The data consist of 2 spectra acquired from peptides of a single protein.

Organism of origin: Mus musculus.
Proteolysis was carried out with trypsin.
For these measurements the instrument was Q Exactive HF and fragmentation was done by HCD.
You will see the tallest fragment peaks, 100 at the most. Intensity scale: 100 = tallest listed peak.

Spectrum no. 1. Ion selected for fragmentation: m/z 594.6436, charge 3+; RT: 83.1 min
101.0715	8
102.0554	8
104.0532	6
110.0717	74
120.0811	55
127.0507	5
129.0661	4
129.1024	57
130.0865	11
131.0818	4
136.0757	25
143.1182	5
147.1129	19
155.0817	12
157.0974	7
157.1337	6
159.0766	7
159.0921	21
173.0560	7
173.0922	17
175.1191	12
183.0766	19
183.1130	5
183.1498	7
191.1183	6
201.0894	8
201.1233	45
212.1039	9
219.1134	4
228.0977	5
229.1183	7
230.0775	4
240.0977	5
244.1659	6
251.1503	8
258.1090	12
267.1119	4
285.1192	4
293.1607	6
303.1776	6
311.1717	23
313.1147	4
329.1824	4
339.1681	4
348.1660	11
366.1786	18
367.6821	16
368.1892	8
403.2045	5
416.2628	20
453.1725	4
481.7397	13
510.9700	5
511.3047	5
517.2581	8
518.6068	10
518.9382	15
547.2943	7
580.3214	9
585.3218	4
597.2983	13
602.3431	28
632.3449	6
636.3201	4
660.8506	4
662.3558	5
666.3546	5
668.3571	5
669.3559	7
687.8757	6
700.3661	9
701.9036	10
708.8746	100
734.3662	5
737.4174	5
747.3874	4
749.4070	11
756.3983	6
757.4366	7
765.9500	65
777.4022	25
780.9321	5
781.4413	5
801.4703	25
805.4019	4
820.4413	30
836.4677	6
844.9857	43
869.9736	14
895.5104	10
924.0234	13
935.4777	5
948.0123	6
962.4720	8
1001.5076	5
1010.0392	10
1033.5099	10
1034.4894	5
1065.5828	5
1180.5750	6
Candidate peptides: {"DLHPRDIDAFWLQR": "99%"}
Annotation:
- Imm-Q, 101.0715
- Imm-H, 110.0717
- Imm-F, 120.0811
- Imm-W, 159.0921
- y1, 175.1191
- int. AF-CO, 191.1183
- a2, 201.1233
- int. AF, 219.1134
- b2, 229.1183
- int. LH, 251.1503
- y4-NH3++, 293.1607
- y2, 303.1776
- b3-H2O, 348.1660
- b3, 366.1786
- b6++, 367.6821
- y3, 416.2628
- b8++, 481.7397
- b9++, 517.2581
- y12+++, 518.6068
- y12+++ isotope, 518.9382
- y4-NH3, 585.3218
- int. PRDID, 597.2983
- y4, 602.3431
- y11-NH3++, 700.3661
- y11++, 708.8746
- b6, 734.3662
- y5, 749.4070
- y12++, 777.4022
- y6, 820.4413
- y7, 935.4777
- b8, 962.4720
- b9, 1033.5099
- b10, 1180.5750

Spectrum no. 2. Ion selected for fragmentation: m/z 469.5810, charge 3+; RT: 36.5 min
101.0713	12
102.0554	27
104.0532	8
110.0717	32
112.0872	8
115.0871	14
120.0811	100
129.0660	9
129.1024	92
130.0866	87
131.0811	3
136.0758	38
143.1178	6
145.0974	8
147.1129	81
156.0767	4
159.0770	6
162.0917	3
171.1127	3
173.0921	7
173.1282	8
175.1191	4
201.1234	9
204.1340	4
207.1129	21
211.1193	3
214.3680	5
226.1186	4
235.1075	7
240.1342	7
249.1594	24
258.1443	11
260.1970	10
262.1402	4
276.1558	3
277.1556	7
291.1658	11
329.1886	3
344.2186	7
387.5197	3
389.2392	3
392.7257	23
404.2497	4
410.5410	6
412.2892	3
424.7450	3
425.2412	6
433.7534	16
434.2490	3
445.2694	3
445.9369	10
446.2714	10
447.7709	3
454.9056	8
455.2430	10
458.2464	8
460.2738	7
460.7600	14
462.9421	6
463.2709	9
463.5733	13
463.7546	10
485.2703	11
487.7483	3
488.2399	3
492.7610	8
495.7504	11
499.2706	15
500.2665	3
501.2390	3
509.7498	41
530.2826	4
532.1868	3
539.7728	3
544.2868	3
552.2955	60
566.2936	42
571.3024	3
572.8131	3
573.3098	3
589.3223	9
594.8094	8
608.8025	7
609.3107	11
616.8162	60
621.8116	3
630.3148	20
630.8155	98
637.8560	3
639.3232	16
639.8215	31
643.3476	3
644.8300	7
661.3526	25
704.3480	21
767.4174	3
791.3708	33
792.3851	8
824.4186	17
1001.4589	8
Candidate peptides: {"TARAIRDMCLEK": "99%"}
Annotation:
- Imm-E, 102.0554
- Imm-M, 104.0532
- Imm-R-NH3, 112.0872
- y1-H2O, 129.1024
- y1-NH3, 130.0866
- a2, 145.0974
- y1, 147.1129
- b2, 173.0921
- y2-H2O, 258.1443
- y2, 276.1558
- y3, 389.2392
- b7++, 392.7257
- b8++, 458.2464
- prec-H2O+++, 463.5733
- b9-NH3++, 501.2390
- b9++, 509.7498
- y9++, 539.7728
- b10++, 566.2936
- y10-NH3++, 609.3107
- b11-H2O++, 621.8116
- b11++, 630.8155
- y11-NH3++, 644.8300
- b7-NH3, 767.4174
- b9-NH3, 1001.4589
Likely co-fragmented peptide: LYEQLSGK/2 at m/z 469.25, with y2 204.1340, b2 277.1556, y3 291.1658, y4 404.2497, y6 661.3526, y7 824.4186

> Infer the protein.
U5 small nuclear ribonucleoprotein 200 kDa helicase (Snrnp200, Q6P4T2).